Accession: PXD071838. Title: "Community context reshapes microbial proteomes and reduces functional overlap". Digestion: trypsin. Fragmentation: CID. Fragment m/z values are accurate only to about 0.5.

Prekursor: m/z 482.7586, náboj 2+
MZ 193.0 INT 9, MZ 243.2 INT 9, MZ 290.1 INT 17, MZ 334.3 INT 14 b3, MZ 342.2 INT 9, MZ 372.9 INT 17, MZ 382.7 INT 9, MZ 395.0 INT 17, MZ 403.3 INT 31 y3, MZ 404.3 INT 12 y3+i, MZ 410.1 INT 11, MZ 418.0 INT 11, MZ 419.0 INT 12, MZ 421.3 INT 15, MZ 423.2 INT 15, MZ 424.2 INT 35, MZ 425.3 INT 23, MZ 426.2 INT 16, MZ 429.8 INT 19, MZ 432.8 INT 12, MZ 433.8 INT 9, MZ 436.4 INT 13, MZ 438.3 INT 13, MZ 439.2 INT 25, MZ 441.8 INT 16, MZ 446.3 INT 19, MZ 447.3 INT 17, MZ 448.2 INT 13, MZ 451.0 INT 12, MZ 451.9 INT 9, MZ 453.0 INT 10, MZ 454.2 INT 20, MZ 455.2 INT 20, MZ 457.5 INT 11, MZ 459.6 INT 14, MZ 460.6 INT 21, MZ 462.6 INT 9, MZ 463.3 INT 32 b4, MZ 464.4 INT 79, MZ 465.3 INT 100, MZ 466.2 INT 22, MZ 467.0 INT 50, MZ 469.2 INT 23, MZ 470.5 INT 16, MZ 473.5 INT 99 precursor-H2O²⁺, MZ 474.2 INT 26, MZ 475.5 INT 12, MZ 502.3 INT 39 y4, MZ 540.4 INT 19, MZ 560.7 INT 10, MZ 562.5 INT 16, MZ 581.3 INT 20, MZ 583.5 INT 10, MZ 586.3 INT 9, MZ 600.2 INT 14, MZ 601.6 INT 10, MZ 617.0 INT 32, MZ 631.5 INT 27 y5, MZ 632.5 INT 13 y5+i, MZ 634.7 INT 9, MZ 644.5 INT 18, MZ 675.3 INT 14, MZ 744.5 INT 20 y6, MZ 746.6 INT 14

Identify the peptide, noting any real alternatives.
GYLEVLDR
Confidence: confident, 99%

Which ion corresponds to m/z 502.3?
m/z 502.3 corresponds to y4, i.e. the last 4 residues (VLDR), charge 1+.

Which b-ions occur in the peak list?
b3 and b4.

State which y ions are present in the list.
y3, y4, y5 and y6.

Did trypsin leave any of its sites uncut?
Missed cleavages: none.